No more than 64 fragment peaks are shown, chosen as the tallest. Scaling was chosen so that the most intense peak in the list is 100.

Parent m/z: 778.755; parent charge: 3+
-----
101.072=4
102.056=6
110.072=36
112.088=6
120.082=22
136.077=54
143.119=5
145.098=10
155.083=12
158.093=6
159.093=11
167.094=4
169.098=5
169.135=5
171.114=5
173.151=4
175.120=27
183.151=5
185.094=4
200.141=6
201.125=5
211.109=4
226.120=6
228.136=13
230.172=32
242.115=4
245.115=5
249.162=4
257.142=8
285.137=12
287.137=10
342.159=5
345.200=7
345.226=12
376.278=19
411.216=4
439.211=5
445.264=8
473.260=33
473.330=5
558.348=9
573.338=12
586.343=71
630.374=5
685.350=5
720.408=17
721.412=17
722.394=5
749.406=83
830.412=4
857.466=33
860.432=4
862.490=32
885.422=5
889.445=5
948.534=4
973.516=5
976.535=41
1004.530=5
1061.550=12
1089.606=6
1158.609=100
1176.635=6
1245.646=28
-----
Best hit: [TMT6plex]-DGALYLNLSPGFHFVEAVR
Conf.: 0.99
Could also be: none
PTMs: a TMT 6/10/11-plex tag on the N-terminus; Formula: C106[13C]4H165N26[15N]O29; Share of listed intensity explained: 84%; Bond coverage: 15 of 18; Order not fixed by the main ion series: G2-A3, V15-E16, A17-V18
Matched peaks:
-----
101.072=4 <?>
102.056=6 <imm. E>
110.072=36 <imm. H>
112.088=6 <imm. R-17>
120.082=22 <imm. F>
136.077=54 <imm. Y>
143.119=5 <internal-AV-28>
145.098=10 <?>
155.083=12 <internal-PG>
158.093=6 <y1-17>
159.093=11 <?>
167.094=4 <?>
169.098=5 <?>
169.135=5 <?>
171.114=5 <internal-AV>
173.151=4 <?>
175.120=27 <y1>
183.151=5 <?>
185.094=4 <internal-SP>
200.141=6 <internal-LN-28>
201.125=5 <internal-LS>
211.109=4 <?>
226.120=6 <?>
228.136=13 <internal-LN>
230.172=32 <tag ion>
242.115=4 <internal-SPG>
245.115=5 <?>
249.162=4 <?>
257.142=8 <internal-FH-28>
285.137=12 <internal-FH>
287.137=10 <?>
342.159=5 <internal-GFH>
345.200=7 <b1>
345.226=12 <y3>
376.278=19 <?>
411.216=4 <?>
439.211=5 <internal-PGFH>
445.264=8 <a3>
473.260=33 <b3>
473.330=5 <?>
558.348=9 <a4>
573.338=12 <y5>
586.343=71 <b4>
630.374=5 <?>
685.350=5 <internal-PGFHFV>
720.408=17 <y6>
721.412=17 <a5>
722.394=5 <?>
749.406=83 <b5>
830.412=4 <?>
857.466=33 <y7>
860.432=4 <?>
862.490=32 <b6>
885.422=5 <?>
889.445=5 <?>
948.534=4 <a7>
973.516=5 <?>
976.535=41 <b7>
1004.530=5 <y8>
1061.550=12 <y9>
1089.606=6 <?>
1158.609=100 <y10>
1176.635=6 <?>
1245.646=28 <y11>
-----

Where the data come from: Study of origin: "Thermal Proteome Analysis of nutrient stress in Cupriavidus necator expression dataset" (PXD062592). The sample analysed here came from Cupriavidus necator H16. The sample: strain: H16; material: cells. The protease here was trypsin. Data were collected on Q Exactive. Fragment peaks have been charge-reduced to 1+ wherever their charge could be determined.